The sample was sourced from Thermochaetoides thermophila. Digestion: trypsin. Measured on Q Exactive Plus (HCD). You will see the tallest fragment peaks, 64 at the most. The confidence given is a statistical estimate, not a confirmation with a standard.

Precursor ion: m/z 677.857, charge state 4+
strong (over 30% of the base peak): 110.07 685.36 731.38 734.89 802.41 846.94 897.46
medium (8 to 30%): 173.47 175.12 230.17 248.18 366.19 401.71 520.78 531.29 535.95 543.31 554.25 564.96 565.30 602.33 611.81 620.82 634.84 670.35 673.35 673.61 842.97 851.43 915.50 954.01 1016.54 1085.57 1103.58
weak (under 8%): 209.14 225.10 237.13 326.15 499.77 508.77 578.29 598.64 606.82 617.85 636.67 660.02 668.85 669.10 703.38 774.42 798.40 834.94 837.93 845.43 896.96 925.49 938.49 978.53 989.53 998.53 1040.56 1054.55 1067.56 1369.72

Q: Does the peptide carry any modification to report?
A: Yes, it carries a TMT 6/10/11-plex tag on the N-terminus and a TMT 6/10/11-plex tag on K15.

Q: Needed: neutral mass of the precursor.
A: Mass (neutral) 2707.399 Da, computed as (m/z − 1.00728) × 4.

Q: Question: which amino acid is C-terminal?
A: R = arginine.

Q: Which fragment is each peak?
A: 110.07 -> imm(H), 175.12 -> y1, 209.14 -> internal HV-CO, 225.10 -> internal SH, 230.17 -> intact tag, 237.13 -> internal HV, 326.15 -> internal TSH, 520.78 -> y6^2+, 531.29 -> b3, 535.95 -> y11^3+, 554.25 -> y4, 564.96 -> y12^3+, 565.30 -> y12^3+ isotope, 578.29 -> y7^2+, 598.64 -> y13^3+, 602.33 -> b4, 611.81 -> b10-H2O^2+, 620.82 -> b10^2+, 634.84 -> y8^2+, 660.02 -> y15^3+, 670.35 -> b11^2+, 673.35 -> precursor-H2O^4+, 673.61 -> precursor-NH3^4+, 685.36 -> y9^2+, 703.38 -> a5, 731.38 -> b5, 734.89 -> y10^2+, 774.42 -> a6, 802.41 -> b6, 834.94 -> b14^2+, 837.93 -> y12-H2O^2+, 845.43 -> b19^3+, 846.94 -> y12^2+, 897.46 -> y13^2+, 915.50 -> b7, 954.01 -> y14^2+, 989.53 -> y15^2+, 998.53 -> b8-H2O, 1016.54 -> b8, 1040.56 -> y6, 1085.57 -> b9-H2O, 1103.58 -> b9, 1369.72 -> y9

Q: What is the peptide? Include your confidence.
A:
1) (+229.16)-DVSAEALTSHVTLDK(+229.16)ESYER (0.99)